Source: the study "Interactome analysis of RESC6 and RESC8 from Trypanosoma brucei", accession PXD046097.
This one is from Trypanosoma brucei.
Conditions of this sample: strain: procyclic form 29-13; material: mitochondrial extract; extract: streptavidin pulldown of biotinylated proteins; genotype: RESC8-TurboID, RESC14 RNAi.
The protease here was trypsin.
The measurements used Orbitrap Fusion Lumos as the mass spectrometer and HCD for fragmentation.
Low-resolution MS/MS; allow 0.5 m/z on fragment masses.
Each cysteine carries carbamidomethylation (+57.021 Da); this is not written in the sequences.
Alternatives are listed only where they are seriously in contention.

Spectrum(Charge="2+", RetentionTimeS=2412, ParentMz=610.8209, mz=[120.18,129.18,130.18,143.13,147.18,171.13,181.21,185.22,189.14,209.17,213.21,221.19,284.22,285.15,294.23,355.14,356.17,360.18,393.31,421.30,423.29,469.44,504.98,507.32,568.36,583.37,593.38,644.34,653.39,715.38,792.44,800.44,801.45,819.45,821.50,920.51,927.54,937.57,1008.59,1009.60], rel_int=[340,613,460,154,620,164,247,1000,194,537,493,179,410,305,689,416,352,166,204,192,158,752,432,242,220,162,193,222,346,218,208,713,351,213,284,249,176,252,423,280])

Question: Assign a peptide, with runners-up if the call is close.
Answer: LVAHFTEEFK [0.99]

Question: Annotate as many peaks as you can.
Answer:
120.18  immonium F
129.18  y1-H2O
147.18  y1
185.22  a2
213.21  b2
284.22  b3
294.23  y2
393.31  a4
421.30  b4
423.29  y3
469.44  y7 2+
504.98  y8 2+
568.36  b5
653.39  y5
800.44  y6
801.45  y6 13C
920.51  y7-NH3
927.54  b8
937.57  y7
1008.59  y8
1009.60  y8 13C

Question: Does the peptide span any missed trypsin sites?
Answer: No missed cleavages.

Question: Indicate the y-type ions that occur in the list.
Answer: y1, y2, y3, y5, y6, y7 and y8.

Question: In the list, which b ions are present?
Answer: b2, b3, b4, b5 and b8.

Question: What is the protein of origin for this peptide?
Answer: Heat shock 70 kDa protein 4 (P11145), residues 239 to 248; number of other genes with the same peptide: 1.